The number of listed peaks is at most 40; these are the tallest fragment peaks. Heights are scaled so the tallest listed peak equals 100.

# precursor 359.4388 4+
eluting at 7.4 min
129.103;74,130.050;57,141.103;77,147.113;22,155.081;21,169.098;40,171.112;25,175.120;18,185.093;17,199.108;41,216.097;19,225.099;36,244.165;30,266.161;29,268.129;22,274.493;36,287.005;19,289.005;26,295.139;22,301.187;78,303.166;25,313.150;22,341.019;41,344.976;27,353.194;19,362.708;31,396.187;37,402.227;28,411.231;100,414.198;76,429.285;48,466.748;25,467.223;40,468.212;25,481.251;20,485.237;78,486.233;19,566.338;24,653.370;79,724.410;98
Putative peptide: TPSQAEPASHKGPK (0.99)
Modified residues: none
Formula: C61H99N19O21
Calculated mass: 1433.7263 Da
Precursor mass error: -0.1 ppm
Share of listed intensity explained: 84%
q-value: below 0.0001
From protein: Acetyl-CoA carboxylase 2 (ACACB, O00763)
Taxon: Homo sapiens
Assignments:
| m/z | ion |
|---|---|
| 129.103 | y1-H2O+ |
| 141.103 | internal-PA-CO |
| 147.113 | y1+ |
| 155.081 | internal-GP |
| 169.098 | internal-PA |
| 171.112 | a2+ |
| 185.093 | internal-PS |
| 199.108 | b2+ |
| 216.097 | internal-SQ |
| 225.099 | internal-SH |
| 244.165 | y2+ |
| 266.161 | internal-HK |
| 268.129 | b3-H2O+ |
| 274.493 | y8+++ |
| 295.139 | internal-PSQ-H2O |
| 301.187 | y3+ |
| 313.150 | internal-PSQ |
| 353.194 | internal-SHK |
| 362.708 | y7++ |
| 396.187 | b4-H2O+ |
| 402.227 | y8-H2O++ |
| 411.231 | y8++ |
| 414.198 | b4+ |
| 429.285 | y4+ |
| 466.748 | y9-H2O++ |
| 467.223 | b5-H2O+ |
| 468.212 | b5-NH3+ |
| 485.237 | b5+ |
| 566.338 | y5+ |
| 653.370 | y6+ |
| 724.410 | y7+ |

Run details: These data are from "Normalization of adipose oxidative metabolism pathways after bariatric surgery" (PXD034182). Biological source: Homo sapiens. Experimental condition: material: subcutaneous abdominal adipose tissue; clinical group: morbid obesity; time: baseline (at surgery). Proteins were subjected to digestion with trypsin. The mass spectrometer used was Q Exactive HF, with HCD as the fragmentation method.